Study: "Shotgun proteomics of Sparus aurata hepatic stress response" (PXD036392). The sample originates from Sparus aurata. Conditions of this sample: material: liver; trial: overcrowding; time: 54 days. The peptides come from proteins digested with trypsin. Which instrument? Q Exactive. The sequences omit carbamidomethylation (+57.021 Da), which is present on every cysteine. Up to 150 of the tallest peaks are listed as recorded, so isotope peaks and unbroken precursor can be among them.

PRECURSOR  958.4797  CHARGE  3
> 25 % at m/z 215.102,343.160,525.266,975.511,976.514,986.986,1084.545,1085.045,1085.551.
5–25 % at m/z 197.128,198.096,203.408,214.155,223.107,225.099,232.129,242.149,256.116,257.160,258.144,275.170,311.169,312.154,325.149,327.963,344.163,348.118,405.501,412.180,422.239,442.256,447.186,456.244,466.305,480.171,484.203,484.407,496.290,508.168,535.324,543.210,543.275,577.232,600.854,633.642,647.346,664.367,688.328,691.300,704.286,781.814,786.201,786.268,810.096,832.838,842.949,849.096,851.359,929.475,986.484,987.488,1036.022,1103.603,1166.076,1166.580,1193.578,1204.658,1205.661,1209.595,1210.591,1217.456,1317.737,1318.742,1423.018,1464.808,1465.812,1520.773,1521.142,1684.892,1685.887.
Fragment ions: 275.17 = y(2) | 422.24 = y(3) | 535.32 = y(4) | 664.37 = y(5) | 975.51 = y(8) | 1103.60 = y(9) | 1204.66 = y(10) | 1317.74 = y(11) | 1464.81 = y(12) | 1684.89 = y(14) | 842.95 = y(14)^2 | 986.48 = y(17)^2 | 1036.02 = y(18)^2 | 1084.55 = y(19)^2 | 1166.08 = y(20)^2 | 1209.60 = y(21)^2 | 215.10 = b(2) | 343.16 = b(3) | 456.24 = b(4) | 543.28 = b(5) | 257.16 = y(2)-H2O | 258.14 = y(2)-NH3 | 325.15 = b(3)-H2O | 525.27 = b(5)-H2O | 688.33 = b(6)-H2O | 197.13 = internal-PV | 214.16 = internal-QL-CO | 242.15 = internal-QL | 312.15 = internal-PVN(+0.98) | 484.20 = internal-PVN(+0.98)GD | 344.16 = b(3) 13C | 976.51 = y(8) 13C | 986.99 = y(17)^2 13C | 987.49 = y(17)^2 13C2 | 1085.05 = y(19)^2 13C | 1085.55 = y(19)^2 13C2 | 1166.58 = y(20)^2 13C | 1205.66 = y(10) 13C | 1318.74 = y(11) 13C | 1465.81 = y(12) 13C | 1685.89 = y(14) 13C
Ranking:
- DVQLSYPVN(+0.98)GDGYFLTKPVDELFQK, 85%
- something else, 15%
Monoisotopic mass: 2872.4171 Da; Mass error: +0.1 ppm; Share of listed intensity explained: 70%; Bonds covered: 17 of 24; Stretches of unproven order: D1-V2, N9-D11, G12-Y13, P18-D20, Q24-K25